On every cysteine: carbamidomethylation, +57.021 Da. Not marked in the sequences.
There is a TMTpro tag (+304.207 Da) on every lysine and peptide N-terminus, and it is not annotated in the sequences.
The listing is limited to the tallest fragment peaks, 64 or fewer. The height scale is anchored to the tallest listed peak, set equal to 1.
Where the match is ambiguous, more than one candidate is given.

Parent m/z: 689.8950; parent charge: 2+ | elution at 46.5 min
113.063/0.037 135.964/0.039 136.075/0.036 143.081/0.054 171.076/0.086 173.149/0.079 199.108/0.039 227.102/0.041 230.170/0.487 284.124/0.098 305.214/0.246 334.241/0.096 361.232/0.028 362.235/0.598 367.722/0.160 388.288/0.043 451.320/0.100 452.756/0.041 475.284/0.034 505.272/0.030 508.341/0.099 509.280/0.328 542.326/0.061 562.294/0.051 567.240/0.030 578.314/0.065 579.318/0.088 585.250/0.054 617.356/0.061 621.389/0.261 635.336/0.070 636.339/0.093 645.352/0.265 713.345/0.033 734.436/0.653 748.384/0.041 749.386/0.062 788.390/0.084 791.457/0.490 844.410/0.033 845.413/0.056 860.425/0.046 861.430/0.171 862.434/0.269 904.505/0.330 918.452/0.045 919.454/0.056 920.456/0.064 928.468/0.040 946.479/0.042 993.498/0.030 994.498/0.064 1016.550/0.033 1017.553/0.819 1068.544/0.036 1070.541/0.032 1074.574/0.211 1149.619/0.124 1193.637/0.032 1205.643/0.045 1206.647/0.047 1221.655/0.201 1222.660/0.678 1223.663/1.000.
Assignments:
451.320  y1 +K
508.341  y2 +G
621.389  y3 +P(+15.99)
734.436  y4 +P(+15.99)
367.722  y4^2+
791.457  y5 +G
904.505  y6 +P(+15.99)
452.756  y6^2+
1017.553  y7 +P(+15.99)
509.280  y7^2+
362.235  b1 +G
475.284  b2 +P(+15.99)
645.352  b4 +P(+15.99)G
928.468  b7 +P(+15.99)P(+15.99)G
334.241  a1
617.356  a4
143.081  int(P(+15.99)G-CO)
171.076  int(P(+15.99)G)
199.108  int(P(+15.99)P(+15.99)-CO)
227.102  int(P(+15.99)P(+15.99))
284.124  int(P(+15.99)P(+15.99)G)
567.240  int(P(+15.99)P(+15.99)GP(+15.99)P(+15.99)G)
305.214  tag ion
First choice: GP(+15.99)P(+15.99)GP(+15.99)P(+15.99)GK (fairly high, 90%)
Molecular formula: C48[13C]14H101N11[15N]4O19
Calculated mass: 1377.7749 Da
Precursor mass error: +0.4 ppm
Backbone bonds with an ion: 7 of 7
Residues whose order the peaks leave open: none

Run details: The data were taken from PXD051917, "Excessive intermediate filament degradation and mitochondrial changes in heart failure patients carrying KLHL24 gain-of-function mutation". The sample originates from Homo sapiens. Cardiomyocytes were lysed in SDS, reduced, alkylated, digested with trypsin, labelled with TMTpro, pooled and split into 20 high-pH fractions. FFPE heart tissue was digested label-free. Both were run on nanoLC C18 with Orbitrap Exploris 480 DDA. Enzyme: trypsin. Instrument used: Orbitrap Exploris 480. Fragmentation used: HCD.